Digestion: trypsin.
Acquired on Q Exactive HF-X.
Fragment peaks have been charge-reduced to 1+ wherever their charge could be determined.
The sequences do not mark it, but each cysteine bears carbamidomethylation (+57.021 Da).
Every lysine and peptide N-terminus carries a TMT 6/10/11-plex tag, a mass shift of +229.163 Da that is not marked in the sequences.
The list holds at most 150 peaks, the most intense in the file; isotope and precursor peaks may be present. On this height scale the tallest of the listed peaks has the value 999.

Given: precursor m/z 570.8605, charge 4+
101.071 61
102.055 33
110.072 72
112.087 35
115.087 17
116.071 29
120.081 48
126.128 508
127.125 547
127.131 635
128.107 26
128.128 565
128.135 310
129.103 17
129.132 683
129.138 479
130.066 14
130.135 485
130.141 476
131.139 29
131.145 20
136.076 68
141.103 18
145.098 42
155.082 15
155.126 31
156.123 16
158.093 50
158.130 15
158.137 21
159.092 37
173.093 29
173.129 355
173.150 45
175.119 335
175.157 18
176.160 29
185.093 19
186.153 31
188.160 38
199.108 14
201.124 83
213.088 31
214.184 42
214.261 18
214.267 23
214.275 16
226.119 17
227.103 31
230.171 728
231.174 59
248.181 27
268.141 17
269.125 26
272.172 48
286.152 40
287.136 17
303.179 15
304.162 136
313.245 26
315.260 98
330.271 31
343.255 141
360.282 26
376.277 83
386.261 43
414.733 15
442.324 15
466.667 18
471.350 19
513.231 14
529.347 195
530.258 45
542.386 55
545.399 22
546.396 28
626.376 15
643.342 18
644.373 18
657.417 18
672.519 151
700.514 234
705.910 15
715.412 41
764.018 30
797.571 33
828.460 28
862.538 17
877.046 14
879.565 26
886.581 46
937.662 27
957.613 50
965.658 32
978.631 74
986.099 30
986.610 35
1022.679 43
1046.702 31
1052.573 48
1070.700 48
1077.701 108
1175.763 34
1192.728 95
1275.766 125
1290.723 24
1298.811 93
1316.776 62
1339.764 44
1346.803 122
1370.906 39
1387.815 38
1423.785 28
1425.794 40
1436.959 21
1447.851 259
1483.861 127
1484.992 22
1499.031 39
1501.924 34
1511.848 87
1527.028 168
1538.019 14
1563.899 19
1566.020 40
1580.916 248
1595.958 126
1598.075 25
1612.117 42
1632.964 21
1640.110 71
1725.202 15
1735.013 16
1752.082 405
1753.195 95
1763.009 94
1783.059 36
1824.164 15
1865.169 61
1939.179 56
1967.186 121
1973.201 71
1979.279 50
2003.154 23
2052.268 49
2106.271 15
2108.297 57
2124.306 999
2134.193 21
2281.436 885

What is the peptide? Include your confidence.
LKPPAGWKADLLQR
Estimated confidence: 0.99
Next best: none in contention

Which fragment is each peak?
101.071: immonium Q, 112.087: immonium R-17, 126.128: reporter, 127.125: reporter, 127.131: reporter, 128.128: reporter, 128.135: reporter, 129.132: reporter, 129.138: reporter, 130.135: reporter, 130.141: reporter, 131.139: reporter, 131.145: reporter, 158.093: y1-17, 159.092: immonium W, 175.119: y1, 226.119: int PAG, 230.171: whole tag, 231.174: whole tag iso1, 286.152: y2-17, 303.179: y2, 315.260: a1, 343.255: b1, 529.347: y4, 644.373: y5, 657.417: int KADL, 672.519: a2, 700.514: b2, 715.412: y6, 797.571: b3, 937.662: a5, 965.658: b5, 1022.679: b6, 1483.861: y11, 1538.019: a8, 1563.899: y12-17, 1566.020: b8, 1580.916: y12, 1752.082: b10, 1865.169: b11